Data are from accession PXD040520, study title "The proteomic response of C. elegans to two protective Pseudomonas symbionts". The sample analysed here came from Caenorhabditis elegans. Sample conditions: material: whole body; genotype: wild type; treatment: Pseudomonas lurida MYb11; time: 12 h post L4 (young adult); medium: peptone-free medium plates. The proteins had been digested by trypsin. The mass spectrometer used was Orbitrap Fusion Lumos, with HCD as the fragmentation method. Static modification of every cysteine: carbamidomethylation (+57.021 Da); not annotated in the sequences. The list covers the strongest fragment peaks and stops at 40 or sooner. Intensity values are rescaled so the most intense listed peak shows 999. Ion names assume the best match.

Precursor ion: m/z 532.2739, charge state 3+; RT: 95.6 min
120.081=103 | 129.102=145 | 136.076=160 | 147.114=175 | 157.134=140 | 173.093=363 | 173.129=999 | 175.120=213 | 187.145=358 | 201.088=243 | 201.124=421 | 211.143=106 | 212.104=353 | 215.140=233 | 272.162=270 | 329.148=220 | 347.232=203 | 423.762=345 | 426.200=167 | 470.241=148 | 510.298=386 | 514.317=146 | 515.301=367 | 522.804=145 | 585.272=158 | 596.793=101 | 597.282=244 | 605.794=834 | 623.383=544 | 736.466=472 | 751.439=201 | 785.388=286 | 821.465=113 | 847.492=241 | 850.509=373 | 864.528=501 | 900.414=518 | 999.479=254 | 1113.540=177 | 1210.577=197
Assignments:
- y(1) +K, 147.114
- y(4) +DHA, 470.241
- y(5) +D, 585.272
- y(7) +SI, 785.388
- y(8) +D, 900.414
- y(9) +V, 999.479
- y(10) +N, 1113.540
- y(11) +P, 1210.577
- y(11)++, 605.794
- b(2) +TV, 201.124
- b(3) +A, 272.162
- y(1)-H2O, 129.102
- y(11)-H2O++, 596.793
- y(11)-NH3++, 597.282
- a(2), 173.129
- internal-NVD, 329.148
- internal-PNVD, 426.200
Suggested sequence: TVALPNVDSIDDHAK, probability 99%
Calculated mass: 1593.7999 Da | Explained intensity: 46% | Bond coverage: 10 of 14 | Measured neutral mass: 1593.800 Da
Further peaks fit a co-eluting peptide: TLVIQYTVK, charge 2, m/z 532.82; its peaks: b(2) 215.140, y(3) 347.232, y(4) 510.298, y(6) 751.439, y(7) 850.509